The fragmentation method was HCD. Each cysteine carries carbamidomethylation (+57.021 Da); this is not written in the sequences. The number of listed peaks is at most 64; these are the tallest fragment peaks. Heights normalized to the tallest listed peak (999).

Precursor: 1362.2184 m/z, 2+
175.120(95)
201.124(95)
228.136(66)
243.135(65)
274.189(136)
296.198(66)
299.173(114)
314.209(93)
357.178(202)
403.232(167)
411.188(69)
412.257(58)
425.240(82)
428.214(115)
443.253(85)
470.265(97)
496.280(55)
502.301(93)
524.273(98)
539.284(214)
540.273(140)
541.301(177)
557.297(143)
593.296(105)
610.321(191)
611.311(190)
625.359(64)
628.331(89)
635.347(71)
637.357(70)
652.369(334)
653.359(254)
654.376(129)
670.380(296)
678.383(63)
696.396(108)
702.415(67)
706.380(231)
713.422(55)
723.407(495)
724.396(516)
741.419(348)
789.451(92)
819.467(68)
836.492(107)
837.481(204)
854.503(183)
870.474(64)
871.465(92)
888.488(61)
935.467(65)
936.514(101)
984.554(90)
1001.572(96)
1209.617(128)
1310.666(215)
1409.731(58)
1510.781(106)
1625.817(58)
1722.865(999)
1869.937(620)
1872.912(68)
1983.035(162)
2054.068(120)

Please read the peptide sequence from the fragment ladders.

The neutral mass of the precursor (m/z 1362.2184, 2+) is 2722.422 Da.

With water plus a proton (19.018) as the starting point, the y ladder from the C-terminus reads:
y1 175.120: +156.102 = R
y2 274.189: +99.069 = V
y3 403.232: +129.043 = E
y4 502.301: +99.069 = V
y6 702.415: +200.114 = a gap consistent with L/I + S, or T + V
y7 789.451: +87.036 = S
y8 936.514: +147.063 = F
y ion 1209.617: +273.103 = a gap consistent with C(+57.02) + L/I, or S + W
y ion 1310.666: +101.049 = T
y ion 1409.731: +99.065 = V
y ion 1510.781: +101.050 = T
y ion 1625.817: +115.036 = D
y ion 1722.865: +97.048 = P
y ion 1869.937: +147.072 = F
y ion 1983.035: +113.098 = L/I
y ion 2054.068: +71.033 = A
Subtracting the last y ion from MH+: 669.36 = a gap of unknown composition

b series, read from the N-terminus, beginning at a proton (1.007):
b2 201.124: +200.117 = a gap consistent with L/I + S, or T + V
b3 314.209: +113.085 = L/I
b4 443.253: +129.044 = E
b5 557.297: +114.044 = N
b6 670.380: +113.083 = L/I
b7 741.419: +71.039 = A
b8 854.503: +113.084 = L/I
b9 1001.572: +147.069 = F

The steps fix [gap 200.117]LENLALFPDTVT[gap 273.103]FS[gap 200.114]VEVR, where a mass stands for residues that they leave open. Any L could be I.

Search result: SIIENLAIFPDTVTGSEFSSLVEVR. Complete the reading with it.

200.117 = SI (calculated 200.116)
273.103 = GSE (calculated 273.096)
200.114 = SL (calculated 200.116)
Its calculated mass is 2722.407 Da, and the precursor gives 2722.422.

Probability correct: 99%
Labelled peaks: [(175.120, "y_1"), (201.124, "b_2"), (228.136, "int NL"), (243.135, "int IE"), (274.189, "y_2"), (296.198, "b_3-H2O"), (299.173, "int NLA"), (314.209, "b_3"), (357.178, "int IEN"), (403.232, "y_3"), (412.257, "int NLAI"), (425.240, "b_4-H2O"), (428.214, "int ENLA"), (443.253, "b_4"), (470.265, "int IIEN"), (502.301, "y_4"), (539.284, "b_5-H2O"), (540.273, "b_5-NH3"), (557.297, "b_5"), (652.369, "b_6-H2O"), (653.359, "b_6-NH3"), (670.380, "b_6"), (702.415, "y_6"), (713.422, "a_7"), (723.407, "b_7-H2O"), (724.396, "b_7-NH3"), (741.419, "b_7"), (789.451, "y_7"), (836.492, "b_8-H2O"), (837.481, "b_8-NH3"), (854.503, "b_8"), (935.467, "y_17++"), (936.514, "y_8"), (984.554, "b_9-NH3"), (1001.572, "b_9"), (1209.617, "y_11"), (1310.666, "y_12"), (1409.731, "y_13"), (1510.781, "y_14"), (1625.817, "y_15"), (1722.865, "y_16"), (1869.937, "y_17"), (1983.035, "y_18"), (2054.068, "y_19")]